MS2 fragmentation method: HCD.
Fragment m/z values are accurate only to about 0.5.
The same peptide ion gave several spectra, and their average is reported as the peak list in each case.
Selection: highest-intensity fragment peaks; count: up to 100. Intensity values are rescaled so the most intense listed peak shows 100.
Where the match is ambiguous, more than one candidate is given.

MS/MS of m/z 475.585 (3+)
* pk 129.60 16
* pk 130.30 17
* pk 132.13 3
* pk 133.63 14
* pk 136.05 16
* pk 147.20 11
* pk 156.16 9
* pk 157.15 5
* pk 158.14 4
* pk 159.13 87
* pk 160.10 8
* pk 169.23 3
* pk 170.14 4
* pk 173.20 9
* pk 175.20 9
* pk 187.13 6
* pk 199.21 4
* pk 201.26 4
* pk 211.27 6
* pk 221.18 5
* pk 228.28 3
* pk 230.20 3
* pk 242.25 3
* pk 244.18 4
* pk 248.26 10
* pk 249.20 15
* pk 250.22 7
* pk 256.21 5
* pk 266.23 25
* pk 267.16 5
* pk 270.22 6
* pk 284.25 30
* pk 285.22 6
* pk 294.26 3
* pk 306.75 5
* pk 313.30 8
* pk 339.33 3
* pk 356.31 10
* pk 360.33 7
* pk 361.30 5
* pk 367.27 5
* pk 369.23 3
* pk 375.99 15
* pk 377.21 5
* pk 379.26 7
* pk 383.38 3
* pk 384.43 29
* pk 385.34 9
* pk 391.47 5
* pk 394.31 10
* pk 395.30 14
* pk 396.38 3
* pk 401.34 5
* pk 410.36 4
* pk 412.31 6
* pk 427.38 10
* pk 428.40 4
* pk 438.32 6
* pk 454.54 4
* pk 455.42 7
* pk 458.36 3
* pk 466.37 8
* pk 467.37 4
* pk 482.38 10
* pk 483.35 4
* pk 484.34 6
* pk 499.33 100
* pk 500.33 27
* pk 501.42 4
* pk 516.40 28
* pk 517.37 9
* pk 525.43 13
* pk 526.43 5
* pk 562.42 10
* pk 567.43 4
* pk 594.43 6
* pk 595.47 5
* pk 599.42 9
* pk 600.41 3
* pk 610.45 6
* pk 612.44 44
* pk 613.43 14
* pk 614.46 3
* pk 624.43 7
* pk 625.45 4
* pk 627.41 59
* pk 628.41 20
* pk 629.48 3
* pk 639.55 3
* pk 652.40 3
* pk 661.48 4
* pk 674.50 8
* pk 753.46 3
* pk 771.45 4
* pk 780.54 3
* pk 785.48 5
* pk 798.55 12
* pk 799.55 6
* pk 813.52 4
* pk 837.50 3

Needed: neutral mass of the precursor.
1423.733 Da [(m/z − 1.00728) × 3].

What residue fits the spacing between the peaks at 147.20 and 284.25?
Between the peaks lies a gap of 137.05, matching histidine (H), for which the residue mass is 137.06.

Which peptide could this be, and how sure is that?
- RVGADQWSLQHK: 99%

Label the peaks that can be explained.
{"147.20": "y1", "159.13": "imm(W)", "228.28": "a2", "256.21": "b2", "266.23": "y2-H2O", "284.25": "y2", "313.30": "b3", "356.31": "a4", "367.27": "b4-NH3", "384.43": "b4", "385.34": "b4 isotope", "394.31": "y3-H2O", "395.30": "y3-NH3", "396.38": "y3-NH3 isotope", "412.31": "y3", "499.33": "b5", "500.33": "b5 isotope", "525.43": "y4", "526.43": "y4 isotope", "562.42": "b10-H2O 2+", "594.43": "y5-H2O", "612.44": "y5", "613.43": "y5 isotope", "627.41": "b6", "628.41": "b6 isotope", "798.55": "y6", "799.55": "y6 isotope", "813.52": "b7"}

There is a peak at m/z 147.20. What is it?
The peak at m/z 147.20 comes from y1, that is, the last residue (K), charge 1+.

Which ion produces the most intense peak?
Peak m/z 499.33 -> b5: the first 5 residues (RVGAD), charge 1+.